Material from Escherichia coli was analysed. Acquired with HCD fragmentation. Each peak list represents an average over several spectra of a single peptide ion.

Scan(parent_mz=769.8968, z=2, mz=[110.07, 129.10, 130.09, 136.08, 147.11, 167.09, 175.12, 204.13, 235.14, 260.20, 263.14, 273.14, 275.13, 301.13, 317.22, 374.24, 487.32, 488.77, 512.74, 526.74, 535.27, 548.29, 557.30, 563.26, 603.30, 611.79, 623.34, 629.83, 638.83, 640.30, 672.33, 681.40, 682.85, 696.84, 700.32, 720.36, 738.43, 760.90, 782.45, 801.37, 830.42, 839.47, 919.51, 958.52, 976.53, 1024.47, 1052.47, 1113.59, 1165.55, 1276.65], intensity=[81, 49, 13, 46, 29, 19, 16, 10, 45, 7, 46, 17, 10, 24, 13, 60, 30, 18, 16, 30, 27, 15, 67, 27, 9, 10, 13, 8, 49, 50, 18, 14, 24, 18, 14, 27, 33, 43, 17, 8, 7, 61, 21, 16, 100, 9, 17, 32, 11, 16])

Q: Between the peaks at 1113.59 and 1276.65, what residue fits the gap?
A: The spacing of 163.06 matches tyrosine (Y), whose residue mass is 163.06.

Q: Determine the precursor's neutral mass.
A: 1537.779 Da; that is (m/z − 1.00728) times 2.

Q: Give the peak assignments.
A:
147.11	y1
260.20	y2
317.22	y3
374.24	y4
487.32	y5
681.40	y6
738.43	y7
839.47	y8
976.53	y9
488.77	y9^2
1113.59	y10
557.30	y10^2
1276.65	y11
638.83	y11^2
720.36	y12^2
263.14	b2
563.26	b4
700.32	b5
801.37	b6
1052.47	b8
526.74	b8^2
1165.55	b9
611.79	b10^2
640.30	b11^2
696.84	b12^2
129.10	y1-H2O
130.09	y1-NH3
958.52	y9-H2O
548.29	y10-H2O^2
629.83	y11-H2O^2
235.14	a2
535.27	a4
672.33	a5
1024.47	a8
760.90	p-H2O^2
273.14	internal YH-CO
275.13	internal HH
301.13	internal YH
110.07	Imm-H
136.08	Imm-Y

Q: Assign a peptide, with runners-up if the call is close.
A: VYYHHTGH(cam)IGGIK 99%

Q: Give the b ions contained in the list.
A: b2, b4, b5, b6, b8, b9, b10, b11 and b12.

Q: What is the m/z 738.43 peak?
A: m/z 738.43 is y7: the last 7 residues (GHIGGIK), charge 1+.

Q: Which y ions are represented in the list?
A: y1, y2, y3, y4, y5, y6, y7, y8, y9, y10, y11 and y12.